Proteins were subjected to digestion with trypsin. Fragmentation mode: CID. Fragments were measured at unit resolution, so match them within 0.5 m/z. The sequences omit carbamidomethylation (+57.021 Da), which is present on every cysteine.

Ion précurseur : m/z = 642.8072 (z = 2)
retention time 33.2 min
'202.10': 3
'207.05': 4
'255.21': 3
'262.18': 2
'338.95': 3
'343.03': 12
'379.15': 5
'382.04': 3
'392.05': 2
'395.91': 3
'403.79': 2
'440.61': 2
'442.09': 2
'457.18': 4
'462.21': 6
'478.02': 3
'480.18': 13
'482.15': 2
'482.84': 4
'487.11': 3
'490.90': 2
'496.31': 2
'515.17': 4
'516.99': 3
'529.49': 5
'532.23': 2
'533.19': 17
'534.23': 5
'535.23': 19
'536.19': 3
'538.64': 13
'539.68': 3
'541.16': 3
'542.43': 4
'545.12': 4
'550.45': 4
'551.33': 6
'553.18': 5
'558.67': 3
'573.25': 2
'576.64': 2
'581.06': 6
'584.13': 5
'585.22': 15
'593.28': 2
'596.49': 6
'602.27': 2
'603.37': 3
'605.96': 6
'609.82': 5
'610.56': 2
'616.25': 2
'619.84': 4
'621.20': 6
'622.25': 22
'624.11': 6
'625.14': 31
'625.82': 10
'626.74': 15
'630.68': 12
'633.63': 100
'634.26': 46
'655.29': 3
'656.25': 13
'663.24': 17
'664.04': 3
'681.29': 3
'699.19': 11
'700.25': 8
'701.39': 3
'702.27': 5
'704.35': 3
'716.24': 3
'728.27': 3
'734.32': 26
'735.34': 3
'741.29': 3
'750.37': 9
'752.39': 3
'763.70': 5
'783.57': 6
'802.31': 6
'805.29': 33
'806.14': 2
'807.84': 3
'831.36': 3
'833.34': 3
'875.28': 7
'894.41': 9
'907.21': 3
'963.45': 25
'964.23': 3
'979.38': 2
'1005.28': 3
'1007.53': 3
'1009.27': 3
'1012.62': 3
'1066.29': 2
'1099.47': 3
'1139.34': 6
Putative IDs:
1) [-17.0265]-QPIGTAAQGSEDK [99%]
Mods: cyclisation to pyroglutamate on the N-terminus; Theoretical neutral mass: 1283.5994 Da; Bonds covered: 9 of 12; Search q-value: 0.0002; Precursor neutral mass: 1283.600 Da; Stretches of unproven order: Q1-P2, G9-S10, D12-K13
Peak identities: 262.18 y2, 379.15 b4, 462.21 b5-18, 480.18 b5, 533.19 b6-18, 535.23 y5, 536.19 y5 isotope, 538.64 y11(2+), 551.33 b6, 622.25 b7, 633.63 parent-18(2+), 663.24 y6, 664.04 y6 isotope, 734.32 y7, 735.34 y7 isotope, 750.37 b8, 805.29 y8, 806.14 y8 isotope, 894.41 b10, 963.45 y10